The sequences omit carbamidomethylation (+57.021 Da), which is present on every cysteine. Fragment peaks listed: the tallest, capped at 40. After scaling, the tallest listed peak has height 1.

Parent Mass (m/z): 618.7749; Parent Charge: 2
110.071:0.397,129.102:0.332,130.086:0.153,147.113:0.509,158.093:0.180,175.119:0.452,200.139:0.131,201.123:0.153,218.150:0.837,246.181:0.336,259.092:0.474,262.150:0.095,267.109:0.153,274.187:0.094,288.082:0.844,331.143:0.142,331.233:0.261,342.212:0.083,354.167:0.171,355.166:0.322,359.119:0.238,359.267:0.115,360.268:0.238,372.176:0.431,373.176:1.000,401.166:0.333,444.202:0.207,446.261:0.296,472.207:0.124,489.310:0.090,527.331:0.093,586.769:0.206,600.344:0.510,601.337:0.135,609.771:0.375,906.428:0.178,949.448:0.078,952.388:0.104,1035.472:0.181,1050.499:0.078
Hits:
1. QREMEEQMR (prob. 90%)
Modifications: none | Calculated monoisotopic mass: 1235.5387 Da | Share of listed intensity explained: 10% | Source protein: Splicing factor, proline- and glutamine-rich (Sfpq, Q8VIJ6) | Position in protein: 574-582 | Measured neutral mass: 1235.535 Da
Fragment assignments: y1 175.119; parent-H2O++ 609.771; y1-NH3 158.093; y7 952.388

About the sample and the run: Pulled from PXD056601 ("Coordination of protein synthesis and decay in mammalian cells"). The sample was sourced from Mus musculus. Enzyme: trypsin. Instrument: Orbitrap Exploris 480; fragmentation: HCD.